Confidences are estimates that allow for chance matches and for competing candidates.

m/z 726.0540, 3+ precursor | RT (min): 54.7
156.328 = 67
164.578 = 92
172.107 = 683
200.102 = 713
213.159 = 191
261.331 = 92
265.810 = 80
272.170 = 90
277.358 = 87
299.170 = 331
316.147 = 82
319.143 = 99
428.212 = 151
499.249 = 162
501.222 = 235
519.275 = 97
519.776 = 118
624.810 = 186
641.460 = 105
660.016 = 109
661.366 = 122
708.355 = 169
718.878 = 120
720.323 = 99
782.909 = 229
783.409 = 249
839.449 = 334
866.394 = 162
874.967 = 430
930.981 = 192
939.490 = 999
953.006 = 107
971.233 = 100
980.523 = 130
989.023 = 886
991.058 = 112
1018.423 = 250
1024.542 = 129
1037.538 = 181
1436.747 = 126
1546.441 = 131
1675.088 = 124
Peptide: (cam)-AAVEALQSQALHATSQQPLR (35%) or anything else (65%)
Neutral mass: 2175.140 Da
Identified fragments: a2 172.107, b2 200.102, b3 299.170, b4 428.212, b5 499.249, y9++ 519.275, y9++ iso1 519.776, y13++ 718.878, y14++ 782.909, y14++ iso1 783.409, y15++ 839.449, y16++ 874.967, y17-NH3++ 930.981, y17++ 939.490, y18++ 989.023, y19++ 1024.542, y9 1037.538, y13 1436.747

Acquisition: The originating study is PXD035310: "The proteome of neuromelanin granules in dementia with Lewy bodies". Sample from Homo sapiens. Exploratory study of the proteome of neuromelanin granules and the surrounding substantia nigra tissue, isolated by laser microdissection from post-mortem brains of dementia with Lewy bodies cases and healthy controls. Global label-free data-dependent proteomics was validated by targeted parallel reaction monitoring. The proteins underwent trypsin digestion. Fragmentation was carried out by HCD, with Orbitrap Fusion Lumos as the instrument.